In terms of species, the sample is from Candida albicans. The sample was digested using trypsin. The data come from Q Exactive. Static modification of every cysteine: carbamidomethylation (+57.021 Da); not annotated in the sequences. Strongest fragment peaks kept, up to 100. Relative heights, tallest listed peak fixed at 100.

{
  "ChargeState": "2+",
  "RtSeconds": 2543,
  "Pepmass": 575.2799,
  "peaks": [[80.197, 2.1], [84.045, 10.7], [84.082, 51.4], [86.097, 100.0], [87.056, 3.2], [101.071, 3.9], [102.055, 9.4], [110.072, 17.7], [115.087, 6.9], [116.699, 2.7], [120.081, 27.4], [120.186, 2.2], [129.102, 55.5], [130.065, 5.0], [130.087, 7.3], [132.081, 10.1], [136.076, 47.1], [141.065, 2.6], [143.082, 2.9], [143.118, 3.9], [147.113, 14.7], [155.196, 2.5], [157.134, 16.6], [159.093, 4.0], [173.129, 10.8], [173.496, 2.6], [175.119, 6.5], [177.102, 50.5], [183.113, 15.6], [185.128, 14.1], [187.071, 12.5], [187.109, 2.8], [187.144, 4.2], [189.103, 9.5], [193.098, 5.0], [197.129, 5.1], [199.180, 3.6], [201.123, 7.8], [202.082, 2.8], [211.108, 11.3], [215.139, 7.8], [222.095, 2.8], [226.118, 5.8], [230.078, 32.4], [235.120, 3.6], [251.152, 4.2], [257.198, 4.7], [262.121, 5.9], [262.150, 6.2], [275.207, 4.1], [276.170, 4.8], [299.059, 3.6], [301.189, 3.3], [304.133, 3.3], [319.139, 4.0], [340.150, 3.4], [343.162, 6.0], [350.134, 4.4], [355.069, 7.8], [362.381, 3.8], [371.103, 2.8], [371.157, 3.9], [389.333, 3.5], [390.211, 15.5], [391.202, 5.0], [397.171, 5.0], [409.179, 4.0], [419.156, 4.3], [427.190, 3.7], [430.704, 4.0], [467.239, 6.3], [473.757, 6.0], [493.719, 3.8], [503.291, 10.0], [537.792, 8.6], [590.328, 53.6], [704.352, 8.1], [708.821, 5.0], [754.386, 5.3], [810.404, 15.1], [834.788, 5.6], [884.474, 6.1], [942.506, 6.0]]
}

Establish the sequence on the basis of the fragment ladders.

Taking the precursor at m/z 575.2799 with its charge of 2+, we get a neutral mass of 1148.545 Da.

y series, read from the C-terminus, beginning at water plus a proton (19.018):
y1 175.119: +156.101 = R
y2 262.150: +87.031 = S
y3 390.211: +128.061 = Q
y4 503.291: +113.080 = L/I
y5 590.328: +87.037 = S
y7 810.404: +220.076 = a gap (could be G + Y, in either order)
The gap from the last y ion to the whole peptide (MH+) is 339.15, which corresponds to an open gap

The b-ion series, read from the N-terminus, with a start of 1.007 (one proton):
b 211.108: +210.101 = an open gap
b 340.150: +129.042 = E
b 397.171: +57.021 = G

The complement of y 590.328 lies 163.06 from b 397.171: Y

Putting the steps together: {210.101}EGYSLQSR. This is not a full sequence. Read L as L or I.

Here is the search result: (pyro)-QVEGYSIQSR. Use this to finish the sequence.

(pyro)-QV accounts for the 210.101 gap (calc. 210.100).
The whole peptide comes to 1148.546 Da, against 1148.545 measured.

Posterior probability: 0.99
Peak assignments:
  86.097 L/I immonium
  590.328 y5
  136.076 Y immonium
  183.113 a2
  390.211 y3
  810.404 y7
  211.108 b2
  84.045 a1
  503.291 y4
  102.055 E immonium
  175.119 y1
  262.150 y2
  193.098 b2-H2O
  397.171 b4
  350.134 int. EGY
  101.071 Q immonium
  340.150 b3